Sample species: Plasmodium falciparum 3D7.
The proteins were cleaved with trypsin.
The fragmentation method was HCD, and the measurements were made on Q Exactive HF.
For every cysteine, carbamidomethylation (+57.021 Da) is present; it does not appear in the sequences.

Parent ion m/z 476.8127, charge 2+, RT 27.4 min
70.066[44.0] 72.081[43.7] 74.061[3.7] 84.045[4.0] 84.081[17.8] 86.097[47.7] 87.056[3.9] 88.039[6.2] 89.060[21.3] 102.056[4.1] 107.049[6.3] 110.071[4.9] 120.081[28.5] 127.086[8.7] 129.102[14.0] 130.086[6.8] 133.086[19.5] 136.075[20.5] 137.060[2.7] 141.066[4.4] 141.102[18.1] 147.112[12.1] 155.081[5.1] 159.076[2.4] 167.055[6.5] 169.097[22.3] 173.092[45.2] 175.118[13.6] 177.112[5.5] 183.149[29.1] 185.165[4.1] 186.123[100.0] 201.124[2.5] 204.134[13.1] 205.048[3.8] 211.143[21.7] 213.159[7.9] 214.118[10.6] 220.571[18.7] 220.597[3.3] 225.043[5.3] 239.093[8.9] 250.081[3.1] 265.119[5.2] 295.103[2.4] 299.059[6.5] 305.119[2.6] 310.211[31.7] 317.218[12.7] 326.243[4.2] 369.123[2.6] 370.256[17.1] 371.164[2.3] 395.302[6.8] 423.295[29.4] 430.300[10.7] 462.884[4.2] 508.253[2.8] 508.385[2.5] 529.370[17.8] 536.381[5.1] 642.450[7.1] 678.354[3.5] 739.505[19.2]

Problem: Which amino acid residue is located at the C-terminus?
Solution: K = lysine.

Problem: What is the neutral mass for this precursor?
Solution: With 1.00728 as the proton mass, (m/z − 1.00728) × 2 = 951.611 Da.

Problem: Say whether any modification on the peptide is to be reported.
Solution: No, there is none to report.

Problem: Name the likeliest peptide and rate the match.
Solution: NVPIVLIGK
Chance of being right: 99%
Alternative assignments: none close

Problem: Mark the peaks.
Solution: 186.123 [a2], 86.097 [imm L/I], 70.066 [imm P], 72.081 [imm V], 310.211 [int. VPI], 423.295 [int. PIVL], 183.149 [int. PI-CO], 211.143 [int. PI], 739.505 [y7], 84.081 [imm K-NH3], 529.370 [y5], 370.256 [y7^2], 129.102 [y1-H2O], 204.134 [y2], 317.218 [y3], 147.112 [y1], 430.300 [y4], 214.118 [b2], 213.159 [int. IV], 642.450 [y6], 130.086 [y1-NH3], 536.381 [int. PIVLI], 326.243 [int. IVL], 185.165 [int. IV-CO], 87.056 [a1]

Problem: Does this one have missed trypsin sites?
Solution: Count: 0.

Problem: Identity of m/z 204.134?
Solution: m/z 204.134 is identified as y2, representing the last 2 residues (GK), charge 1+.